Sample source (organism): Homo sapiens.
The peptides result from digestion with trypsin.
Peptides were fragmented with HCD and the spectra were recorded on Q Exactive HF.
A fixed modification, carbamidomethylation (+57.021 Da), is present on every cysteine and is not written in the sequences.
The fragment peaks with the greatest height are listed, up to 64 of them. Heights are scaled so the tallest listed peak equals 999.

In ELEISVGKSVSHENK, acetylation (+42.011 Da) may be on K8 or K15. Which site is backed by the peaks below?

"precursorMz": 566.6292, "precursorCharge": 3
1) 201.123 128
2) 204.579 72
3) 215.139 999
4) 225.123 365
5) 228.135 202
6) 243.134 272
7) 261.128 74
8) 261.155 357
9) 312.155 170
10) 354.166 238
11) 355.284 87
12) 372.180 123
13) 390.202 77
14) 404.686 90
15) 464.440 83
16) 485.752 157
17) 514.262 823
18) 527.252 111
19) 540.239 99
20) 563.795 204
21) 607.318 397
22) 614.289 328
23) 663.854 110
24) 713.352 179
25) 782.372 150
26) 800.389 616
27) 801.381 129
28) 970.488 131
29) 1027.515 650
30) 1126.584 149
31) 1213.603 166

The site of modification is K8; the peptide is ELEISVGK[Acetyl]SVSHENK. A fit to y2 at 261.155, y5 at 614.289 and y7 at 800.389 is obtained with K8 and not with K15.

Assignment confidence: 99%
Explained peaks:
mz,ion
261.16,y2
390.20,y3
527.25,y4
614.29,y5
713.35,y6
800.39,y7
970.49,y8
485.75,y8^2
1027.52,y9
514.26,y9^2
1126.58,y10
563.80,y10^2
1213.60,y11
607.32,y11^2
663.85,y12^2
243.13,b2
372.18,b3
782.37,y7-18
225.12,b2-18
354.17,b3-18
215.14,a2
201.12,internal IS
228.14,internal GK[Acetyl]